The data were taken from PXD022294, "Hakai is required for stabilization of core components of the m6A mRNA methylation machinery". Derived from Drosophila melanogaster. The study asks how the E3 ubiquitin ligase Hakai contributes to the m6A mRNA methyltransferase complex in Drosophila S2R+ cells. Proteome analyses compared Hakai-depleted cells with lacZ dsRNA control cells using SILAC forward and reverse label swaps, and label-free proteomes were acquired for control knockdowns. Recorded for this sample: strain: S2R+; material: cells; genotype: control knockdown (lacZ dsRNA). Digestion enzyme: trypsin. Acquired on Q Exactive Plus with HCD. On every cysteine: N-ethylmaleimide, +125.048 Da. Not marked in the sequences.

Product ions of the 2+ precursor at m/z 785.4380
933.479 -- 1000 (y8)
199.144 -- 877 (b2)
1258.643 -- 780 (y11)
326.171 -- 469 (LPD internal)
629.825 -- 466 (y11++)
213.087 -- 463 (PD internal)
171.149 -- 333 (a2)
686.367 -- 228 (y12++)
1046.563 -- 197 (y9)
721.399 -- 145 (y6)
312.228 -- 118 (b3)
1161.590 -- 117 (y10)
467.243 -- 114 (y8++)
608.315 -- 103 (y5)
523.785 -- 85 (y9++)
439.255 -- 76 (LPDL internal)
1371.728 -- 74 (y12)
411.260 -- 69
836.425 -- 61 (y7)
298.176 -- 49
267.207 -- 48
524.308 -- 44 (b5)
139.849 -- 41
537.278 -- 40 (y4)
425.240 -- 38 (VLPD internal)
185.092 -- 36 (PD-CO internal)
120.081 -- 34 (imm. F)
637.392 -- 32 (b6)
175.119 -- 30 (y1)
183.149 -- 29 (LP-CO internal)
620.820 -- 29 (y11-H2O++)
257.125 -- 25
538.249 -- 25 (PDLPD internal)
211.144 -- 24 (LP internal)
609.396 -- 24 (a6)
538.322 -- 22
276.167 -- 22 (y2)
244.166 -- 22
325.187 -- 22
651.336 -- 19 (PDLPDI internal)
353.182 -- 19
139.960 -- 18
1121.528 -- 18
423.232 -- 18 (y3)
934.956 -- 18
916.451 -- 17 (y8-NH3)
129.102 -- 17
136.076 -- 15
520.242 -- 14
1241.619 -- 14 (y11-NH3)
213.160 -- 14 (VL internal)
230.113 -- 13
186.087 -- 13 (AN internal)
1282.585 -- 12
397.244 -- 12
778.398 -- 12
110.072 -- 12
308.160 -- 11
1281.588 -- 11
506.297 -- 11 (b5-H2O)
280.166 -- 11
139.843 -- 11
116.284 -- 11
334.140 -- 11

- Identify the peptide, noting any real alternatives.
  VVLPDLPDIANFTR - 99%

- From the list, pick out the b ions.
  b2, b3, b5 and b6.

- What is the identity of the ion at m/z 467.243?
  m/z 467.243 is assigned as y8++, that is, the last 8 residues (PDIANFTR), charge 2+.